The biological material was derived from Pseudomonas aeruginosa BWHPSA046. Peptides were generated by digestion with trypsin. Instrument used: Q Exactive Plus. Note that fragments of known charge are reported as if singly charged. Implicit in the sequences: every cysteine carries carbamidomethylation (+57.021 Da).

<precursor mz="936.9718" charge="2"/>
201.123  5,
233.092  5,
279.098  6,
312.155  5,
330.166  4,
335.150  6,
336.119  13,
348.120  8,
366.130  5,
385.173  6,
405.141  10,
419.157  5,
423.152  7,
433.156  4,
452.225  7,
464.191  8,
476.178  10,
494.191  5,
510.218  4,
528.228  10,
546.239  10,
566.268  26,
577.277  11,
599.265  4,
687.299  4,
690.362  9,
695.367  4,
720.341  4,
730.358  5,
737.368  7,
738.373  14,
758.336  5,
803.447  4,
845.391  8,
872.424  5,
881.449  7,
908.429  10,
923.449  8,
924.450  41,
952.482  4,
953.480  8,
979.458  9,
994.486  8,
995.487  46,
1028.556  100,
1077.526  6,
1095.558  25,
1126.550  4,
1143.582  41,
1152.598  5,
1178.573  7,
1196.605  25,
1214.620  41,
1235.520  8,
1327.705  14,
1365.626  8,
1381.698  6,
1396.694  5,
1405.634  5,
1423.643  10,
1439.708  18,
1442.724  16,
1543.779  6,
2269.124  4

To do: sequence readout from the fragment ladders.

The precursor appears at m/z 936.9718 with charge 2+; its neutral mass is 1871.929 Da.

From the C-terminus, the y series, with water plus one proton (19.018) as its origin:
y2 335.150: +316.132 = a mass that would fit C(+57.02) + R
y3 464.191: +129.041 = E
y4 577.277: +113.086 = L/I
y5 690.362: +113.085 = L/I
y6 803.447: +113.085 = L/I
y8 1028.556: +225.109 = a mass that would fit P + Q
y9 1143.582: +115.026 = D
y10 1214.620: +71.038 = A
y11 1327.705: +113.085 = L/I
y12 1442.724: +115.019 = D
y13 1543.779: +101.055 = T
From the last y ion to the whole peptide (MH+): 329.16 = residues not identified by this step

b series | from N-terminus | start H+ (1.007):
b2 201.123: +200.116 = a mass that would fit L/I + S, or T + V
b3 330.166: +129.043 = E
b5 546.239: +216.073 = a mass that would fit D + T, or E + S
b7 730.358: +184.119 = a mass that would fit A + L/I
b8 845.391: +115.033 = D

Sequence with mass gaps: [gap 200.116]ETDLAD[gap 225.109]LLLE[gap 316.132]. Read L as L or I.

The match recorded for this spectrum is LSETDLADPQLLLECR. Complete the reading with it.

200.116 = LS (calculated 200.116)
225.109 = PQ (calculated 225.111)
316.132 = C(cam)R (calculated 316.132)
Its calculated mass is 1871.930 Da, and the precursor gives 1871.929.

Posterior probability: 99%
What each peak is: 1028.556 [y8], 1214.620 [y10], 1143.582 [y9], 1196.605 [y10-H2O], 1442.724 [y12], 1327.705 [y11], 577.277 [y4], 528.228 [b5-H2O], 546.239 [b5], 690.362 [y5], 845.391 [b8], 464.191 [y3], 1543.779 [y13], 335.150 [y2], 201.123 [b2], 730.358 [b7], 312.155 [b3-H2O], 1126.550 [y9-NH3], 803.447 [y6], 330.166 [b3], 433.156 [internal SETD]